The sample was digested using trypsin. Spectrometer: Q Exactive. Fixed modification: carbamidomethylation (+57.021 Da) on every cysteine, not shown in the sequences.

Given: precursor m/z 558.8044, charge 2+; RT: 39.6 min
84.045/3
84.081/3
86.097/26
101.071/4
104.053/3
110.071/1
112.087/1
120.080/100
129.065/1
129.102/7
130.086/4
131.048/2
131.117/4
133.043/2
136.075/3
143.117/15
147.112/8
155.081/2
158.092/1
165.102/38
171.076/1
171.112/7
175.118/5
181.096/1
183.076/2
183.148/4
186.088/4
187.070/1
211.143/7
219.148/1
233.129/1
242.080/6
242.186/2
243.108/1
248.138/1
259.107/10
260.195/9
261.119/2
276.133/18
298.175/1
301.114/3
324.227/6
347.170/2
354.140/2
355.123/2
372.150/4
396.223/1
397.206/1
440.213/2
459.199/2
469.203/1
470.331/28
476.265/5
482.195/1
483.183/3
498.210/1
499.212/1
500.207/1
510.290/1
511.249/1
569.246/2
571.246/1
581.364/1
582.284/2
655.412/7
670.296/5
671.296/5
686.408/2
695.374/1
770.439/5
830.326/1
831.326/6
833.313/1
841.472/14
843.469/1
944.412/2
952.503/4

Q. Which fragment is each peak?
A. 84.045 Imm-Q-NH3 | 84.081 Imm-K-NH3 | 86.097 Imm-L/I | 101.071 Imm-Q | 120.080 Imm-F | 129.102 y1-H2O | 130.086 y1-NH3 | 147.112 y1 | 158.092 int. GQ-CO | 183.148 int. PL-CO | 186.088 int. GQ | 187.070 int. AD | 211.143 int. PL | 242.186 y2-H2O | 248.138 a2 | 259.107 b2-NH3 | 260.195 y2 | 276.133 b2 | 301.114 int. DGQ | 324.227 int. PLL | 347.170 b3 | 372.150 int. QADG | 396.223 int. GQPL | 470.331 y4 | 476.265 y9-H2O++ | 581.364 y5-NH3 | 655.412 y6 | 770.439 y7 | 841.472 y8

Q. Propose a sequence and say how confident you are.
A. FQADGQPLLK
Posterior probability: 99%
Further peaks fit a co-eluting peptide: GILCTAYCR (2+), giving 171.112 b2 | 175.118 y1 | 498.210 y3 | 569.246 y4 | 670.296 y5 | 830.326 y6